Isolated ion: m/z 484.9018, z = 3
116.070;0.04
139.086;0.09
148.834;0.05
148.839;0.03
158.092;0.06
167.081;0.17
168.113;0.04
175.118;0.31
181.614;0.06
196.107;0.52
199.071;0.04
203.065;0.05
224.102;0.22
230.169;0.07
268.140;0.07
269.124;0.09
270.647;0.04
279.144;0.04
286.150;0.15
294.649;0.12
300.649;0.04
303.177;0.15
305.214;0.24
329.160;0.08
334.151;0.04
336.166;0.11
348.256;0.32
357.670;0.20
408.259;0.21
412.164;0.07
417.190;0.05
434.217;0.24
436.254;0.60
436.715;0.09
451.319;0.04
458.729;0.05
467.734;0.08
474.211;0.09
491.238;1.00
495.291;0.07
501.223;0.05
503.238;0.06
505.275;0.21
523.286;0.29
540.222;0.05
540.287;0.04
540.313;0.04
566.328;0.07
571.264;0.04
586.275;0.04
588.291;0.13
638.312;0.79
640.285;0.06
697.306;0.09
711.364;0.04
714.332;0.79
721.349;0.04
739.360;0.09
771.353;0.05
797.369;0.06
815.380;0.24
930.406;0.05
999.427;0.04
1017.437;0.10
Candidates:
- [TMTpro]-MSDTGS[Dehydrated]PGMQR (0.90)
Modified residues: a TMTpro tag on the N-terminus and dehydration on S6
Bond coverage: 10 of 10
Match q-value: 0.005
Protein's organism: Homo sapiens
Precursor neutral mass: 1451.684 Da
Annotation: y1+ at 175.118, y2+ at 303.177, y3+ at 434.217, y4+ at 491.238, y5+ at 588.291, y5++ at 294.649, y6++ at 329.160, y7+ at 714.332, y7++ at 357.670, y8+ at 815.380, y9+ at 930.406, y10+ at 1017.437, b1+ at 436.254, b2+ at 523.286, b3+ at 638.312, b4+ at 739.360, y1-NH3+ at 158.092, y2-NH3+ at 286.150, y3-NH3+ at 417.190, y4-NH3+ at 474.211, y5-NH3+ at 571.264, y6-NH3+ at 640.285, y7-NH3+ at 697.306, y8-H2O+ at 797.369, y10-H2O+ at 999.427, b2-H2O+ at 505.275, b4-H2O+ at 721.349, a1+ at 408.259, a2+ at 495.291, a4+ at 711.364, internal S[Dehydrated]P-CO at 139.086, internal S[Dehydrated]P at 167.081, internal SD at 203.065, internal GS[Dehydrated]P at 224.102, tag ion at 305.214

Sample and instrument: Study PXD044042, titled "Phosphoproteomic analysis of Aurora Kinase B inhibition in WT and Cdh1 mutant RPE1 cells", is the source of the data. Source species: Homo sapiens. Sample conditions: strain: RPE1; material: cells; tmt mix: wild type and Cdh1 mutant, barasertib and untreated. Proteolysis: trypsin. The instrument in this experiment was Orbitrap Eclipse; ions were fragmented by HCD.